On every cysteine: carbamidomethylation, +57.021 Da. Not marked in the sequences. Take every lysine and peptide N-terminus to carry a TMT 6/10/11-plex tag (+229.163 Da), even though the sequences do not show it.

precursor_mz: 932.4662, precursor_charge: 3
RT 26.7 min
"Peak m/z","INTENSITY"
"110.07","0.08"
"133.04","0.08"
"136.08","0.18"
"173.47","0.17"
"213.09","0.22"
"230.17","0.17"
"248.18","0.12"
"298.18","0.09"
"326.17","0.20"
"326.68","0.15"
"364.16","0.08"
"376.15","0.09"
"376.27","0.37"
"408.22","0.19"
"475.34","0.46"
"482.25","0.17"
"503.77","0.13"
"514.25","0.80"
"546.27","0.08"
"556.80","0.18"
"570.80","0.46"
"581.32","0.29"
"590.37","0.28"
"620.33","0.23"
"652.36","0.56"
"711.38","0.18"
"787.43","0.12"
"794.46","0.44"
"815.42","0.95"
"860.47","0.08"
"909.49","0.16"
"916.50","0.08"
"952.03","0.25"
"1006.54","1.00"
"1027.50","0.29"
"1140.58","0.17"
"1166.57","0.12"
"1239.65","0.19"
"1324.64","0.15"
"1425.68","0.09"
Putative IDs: {"DHVAYPDLVMTGTCPDGFDVK": "99%"}
Modifications: only the fixed ones
Chemical formula: C118[13C]8H193N27[15N]2O38S2
Theoretical neutral mass: 2794.3712 Da
Error: +2.0 ppm
Explained intensity: 87%
Backbone bonds with an ion: 16 of 20
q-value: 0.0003
Protein match: DUF1996 domain-containing protein (CTHT_0065220, G0SG66)
Measured neutral mass: 2794.377 Da
Peak identities: {"y1": 376.27, "y2": 475.34, "y3": 590.37, "y5": 794.46, "y6": 909.49, "y7": 1006.54, "y7²⁺": 503.77, "y8": 1166.57, "y10": 1324.64, "y11": 1425.68, "b2": 482.25, "b3": 581.32, "b4": 652.36, "b4²⁺": 326.68, "b5": 815.42, "b5²⁺": 408.22, "b7": 1027.50, "b7²⁺": 514.25, "b8": 1140.58, "b8²⁺": 570.80, "b9": 1239.65, "b9²⁺": 620.33, "a5": 787.43, "PD internal": 213.09, "PDL internal": 326.17, "YPD internal": 376.15, "imm(H)": 110.07, "imm(C(cam))": 133.04, "imm(Y)": 136.08, "tag ion": 230.17}

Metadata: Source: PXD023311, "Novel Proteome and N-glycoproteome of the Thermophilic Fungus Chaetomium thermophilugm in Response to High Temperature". The specimen is from Thermochaetoides thermophila. Peptides were produced with trypsin as the protease. The measurements used Q Exactive Plus as the mass spectrometer and HCD for fragmentation.